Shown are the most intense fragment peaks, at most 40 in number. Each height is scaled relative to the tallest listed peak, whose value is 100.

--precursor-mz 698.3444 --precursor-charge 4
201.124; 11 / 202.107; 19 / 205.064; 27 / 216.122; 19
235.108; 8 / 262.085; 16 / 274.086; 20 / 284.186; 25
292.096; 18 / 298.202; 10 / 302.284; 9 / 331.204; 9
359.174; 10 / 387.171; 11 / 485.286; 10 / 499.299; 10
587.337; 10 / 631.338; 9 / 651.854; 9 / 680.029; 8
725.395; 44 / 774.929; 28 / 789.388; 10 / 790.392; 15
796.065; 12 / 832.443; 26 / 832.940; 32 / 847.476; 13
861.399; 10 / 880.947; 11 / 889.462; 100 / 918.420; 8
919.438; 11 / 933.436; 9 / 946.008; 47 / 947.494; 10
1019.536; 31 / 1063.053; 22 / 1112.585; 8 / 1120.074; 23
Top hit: GM(ox)SIM(ox)NSFINDVFERVAGESGKLTR [99%]
PTMs: oxidation on M2 and oxidation on M5; Molecular formula: C118H192N34O40S2; Calculated mass: 2789.3476 Da; Bond coverage: 14 of 24; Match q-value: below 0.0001; Protein match: Histone H2B (Esi_0037_0094, D7FWI8); Position in protein: 50-74; Observed mass: 2789.348 Da; Order not fixed by the main ion series: G1-M2, R15-E19, S20-R25
Annotation: 201.124 is internal SI, 205.064 is b2, 235.108 is internal SF, 262.085 is internal M(ox)N, 274.086 is b3-H2O, 292.096 is b3, 331.204 is y6++, 387.171 is b4-H2O, 587.337 is y11++, 651.854 is y12++, 680.029 is y18+++, 725.395 is y13++, 774.929 is y14++, 796.065 is y21+++, 832.443 is y15++, 832.940 is y15++ isotope, 880.947 is y16-NH3++, 889.462 is y16++, 946.008 is y17++, 1019.536 is y18++, 1063.053 is y19++, 1120.074 is y20++

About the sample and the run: The sample under study is from Ectocarpus siliculosus. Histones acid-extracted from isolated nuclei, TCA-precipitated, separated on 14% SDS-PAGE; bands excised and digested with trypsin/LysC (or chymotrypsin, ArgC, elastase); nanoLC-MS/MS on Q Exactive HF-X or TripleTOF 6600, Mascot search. Experimental condition: strain: Ec32; material: histones from isolated nuclei; extract: acid-extracted histones, SDS-PAGE gel band, protease digest. Digested with trypsin. Precursors were fragmented using HCD; instrument: Q Exactive HF-X.